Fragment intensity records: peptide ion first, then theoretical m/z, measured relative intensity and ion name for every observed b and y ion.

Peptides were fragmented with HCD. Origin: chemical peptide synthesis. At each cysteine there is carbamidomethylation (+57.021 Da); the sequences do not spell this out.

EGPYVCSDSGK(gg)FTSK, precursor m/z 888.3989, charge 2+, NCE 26
1230.54 Th, 100 "y10"
795.37 Th, 43 "y13²⁺"
1070.51 Th, 30 "y9"
1329.61 Th, 26 "y11"
546.26 Th, 16 "b5"
868.45 Th, 13 "y7"
983.48 Th, 12 "y8"
482.26 Th, 11 "y4"
335.19 Th, 10 "y3"
447.19 Th, 8 "b4"
823.88 Th, 8 "y14²⁺"
234.14 Th, 6 "y2"
781.42 Th, 6 "y6"
284.12 Th, 4 "b3"
706.29 Th, 4 "b6"
665.31 Th, 3 "y11²⁺"
1294.54 Th, 3 "b11"
1441.61 Th, 3 "b12"
147.11 Th, 2 "y1"
615.77 Th, 2 "y10²⁺"
793.32 Th, 2 "b7"
908.35 Th, 2 "b8"
1492.67 Th, 2 "y12"

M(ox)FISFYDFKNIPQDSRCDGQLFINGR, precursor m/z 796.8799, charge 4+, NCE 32
881.92 Th, 100 "y15²⁺"
711.85 Th, 37 "y12²⁺"
995.48 Th, 28 "y17²⁺"
408.20 Th, 23 "b3"
295.11 Th, 20 "b2"
926.44 Th, 19 "y23³⁺"
904.50 Th, 13 "y8"
938.46 Th, 13 "y16²⁺"
1059.53 Th, 10 "y18²⁺"
964.14 Th, 9 "y24³⁺"
769.36 Th, 8 "y13²⁺"
175.12 Th, 6 "y1"
606.34 Th, 6 "y5"
848.41 Th, 6 "y21³⁺"
897.43 Th, 6 "y22³⁺"
1133.06 Th, 6 "y19²⁺"
1190.58 Th, 6 "y20²⁺"
755.71 Th, 5 "y19³⁺"
833.39 Th, 5 "y14²⁺"
346.18 Th, 4 "y3"
459.27 Th, 4 "y4"
588.28 Th, 4 "y15³⁺"
719.42 Th, 3 "y6"
1003.48 Th, 3 "b16²⁺"
1272.11 Th, 3 "y21²⁺"
706.69 Th, 2 "y18³⁺"
794.05 Th, 2 "y20³⁺"
1013.16 Th, 2 "y25³⁺"
1309.59 Th, 2 "b10"
232.14 Th, 1 "y2"
847.48 Th, 1 "y7"
1179.56 Th, 1 "y10"
1345.64 Th, 1 "y22²⁺"
1389.16 Th, 1 "y23²⁺"
1422.69 Th, 1 "y12"

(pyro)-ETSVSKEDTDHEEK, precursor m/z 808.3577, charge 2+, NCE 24
735.30 Th, 100 "b13²⁺"
542.26 Th, 99 "y4"
1074.46 Th, 93 "b10"
1002.40 Th, 59 "y8"
1340.56 Th, 43 "b12"
758.33 Th, 42 "y6"
1217.53 Th, 42 "y10"
858.38 Th, 41 "b8"
276.16 Th, 37 "y2"
873.36 Th, 35 "y7"
609.27 Th, 32 "y10²⁺"
670.78 Th, 29 "b12²⁺"
743.36 Th, 23 "b7"
405.20 Th, 22 "y3"
486.22 Th, 22 "b5"
1211.52 Th, 22 "b11"
1130.50 Th, 18 "y9"
399.19 Th, 15 "b4"
565.75 Th, 14 "y9²⁺"

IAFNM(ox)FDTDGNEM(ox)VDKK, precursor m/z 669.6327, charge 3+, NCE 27
911.88 Th, 100 "y15²⁺"
185.13 Th, 85 "b2"
838.35 Th, 75 "y14²⁺"
947.40 Th, 64 "y16²⁺"
707.81 Th, 45 "y12²⁺"
275.21 Th, 43 "y2"
781.33 Th, 40 "y13²⁺"
634.28 Th, 22 "y11²⁺"
468.73 Th, 21 "y8²⁺"
936.45 Th, 18 "y8"
576.76 Th, 17 "y10²⁺"
147.11 Th, 11 "y1"
390.23 Th, 9 "y3"
1152.52 Th, 9 "y10"
332.20 Th, 8 "b3"
636.34 Th, 8 "y5"
1051.47 Th, 8 "y9"
593.28 Th, 7 "b5"
489.30 Th, 6 "y4"
765.38 Th, 6 "y6"
1267.55 Th, 6 "y11"
855.37 Th, 5 "b7"
1414.62 Th, 5 "y12"
446.24 Th, 4 "b4"
526.24 Th, 4 "y9²⁺"
318.67 Th, 2 "y5²⁺"
383.19 Th, 2 "y6²⁺"
440.22 Th, 2 "y7²⁺"
1071.45 Th, 2 "b9"
956.42 Th, 1 "b8"

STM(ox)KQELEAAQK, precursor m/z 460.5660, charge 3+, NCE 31
546.29 Th, 100 "y5"
417.25 Th, 70 "y4"
721.32 Th, 37 "b6"
596.31 Th, 34 "y10²⁺"
346.21 Th, 33 "y3"
659.37 Th, 32 "y6"
147.11 Th, 30 "y1"
189.09 Th, 26 "b2"
275.17 Th, 20 "y2"
522.79 Th, 18 "y9²⁺"
788.41 Th, 16 "y7"
916.47 Th, 13 "y8"
592.28 Th, 12 "b5"
361.16 Th, 10 "b6²⁺"
646.83 Th, 10 "y11²⁺"
464.22 Th, 8 "b4"
834.40 Th, 6 "b7"
336.12 Th, 4 "b3"
482.23 Th, 4 "b8²⁺"
296.64 Th, 3 "b5²⁺"
330.19 Th, 3 "y6²⁺"
1044.57 Th, 3 "y9"
209.13 Th, 2 "y4²⁺"
517.74 Th, 1 "b9²⁺"

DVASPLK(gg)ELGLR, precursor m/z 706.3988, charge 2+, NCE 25
520.32 Th, 100 "y8²⁺"
1039.63 Th, 96 "y8"
563.83 Th, 87 "y9²⁺"
599.35 Th, 62 "y10²⁺"
286.14 Th, 37 "b3"
373.17 Th, 31 "b4"
1126.66 Th, 30 "y9"
215.10 Th, 28 "b2"
1197.69 Th, 19 "y10"
587.35 Th, 14 "y5"
345.22 Th, 13 "y3"
829.49 Th, 13 "y6"
458.31 Th, 9 "y4"
648.89 Th, 8 "y11²⁺"
175.12 Th, 6 "y1"
825.45 Th, 6 "b7"
942.57 Th, 6 "y7"
1067.57 Th, 5 "b9"
954.49 Th, 4 "b8"
288.20 Th, 3 "y2"
583.31 Th, 3 "b6"
1237.68 Th, 3 "b11"
471.79 Th, 2 "y7²⁺"
1124.59 Th, 2 "b10"

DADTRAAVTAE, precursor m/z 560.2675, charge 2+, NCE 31
148.06 Th, 100 "y1"
800.39 Th, 100 "b8"
219.10 Th, 89 "y2"
901.44 Th, 77 "b9"
972.47 Th, 48 "b10"
701.32 Th, 47 "b7"
320.15 Th, 26 "y3"
187.07 Th, 20 "b2"
451.22 Th, 15 "b9²⁺"
933.46 Th, 15 "y9"
351.16 Th, 10 "b7²⁺"
818.44 Th, 9 "y8"
559.25 Th, 8 "b5"
630.28 Th, 6 "b6"
302.10 Th, 5 "b3"
400.70 Th, 5 "b8²⁺"
419.21 Th, 4 "y4"
486.74 Th, 4 "b10²⁺"
717.39 Th, 4 "y7"
403.15 Th, 2 "b4"

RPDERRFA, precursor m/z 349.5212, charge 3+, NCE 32
339.69 Th, 100 "y5²⁺"
369.19 Th, 60 "b3"
445.73 Th, 21 "y7²⁺"
275.17 Th, 13 "y4²⁺"
397.20 Th, 11 "y6²⁺"
254.16 Th, 8 "b2"
327.67 Th, 5 "b5²⁺"
393.22 Th, 5 "y3"
498.23 Th, 2 "b4"

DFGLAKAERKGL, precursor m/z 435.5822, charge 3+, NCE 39
673.40 Th, 100 "y6"
521.82 Th, 35 "y10²⁺"
436.77 Th, 33 "y8²⁺"
801.49 Th, 33 "y7"
872.53 Th, 31 "y8"
401.25 Th, 26 "y7²⁺"
602.36 Th, 22 "y5"
473.32 Th, 12 "y4"
263.10 Th, 9 "b2"
493.31 Th, 7 "y9²⁺"
317.22 Th, 6 "y3"
320.12 Th, 6 "b3"
132.10 Th, 3 "y1"
337.20 Th, 3 "y6²⁺"
189.12 Th, 2 "y2"
595.36 Th, 2 "y11²⁺"

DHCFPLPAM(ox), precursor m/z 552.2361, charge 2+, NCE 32
334.14 Th, 100 "y3"
166.05 Th, 67 "y1"
560.19 Th, 50 "b4"
413.12 Th, 44 "b3"
770.33 Th, 39 "b6"
237.09 Th, 33 "y2"
253.09 Th, 23 "b2"
657.24 Th, 18 "b5"
938.42 Th, 6 "b8"
329.13 Th, 5 "b5²⁺"
447.23 Th, 2 "y4"
544.28 Th, 2 "y5"
867.38 Th, 2 "b7"
385.67 Th, 1 "b6²⁺"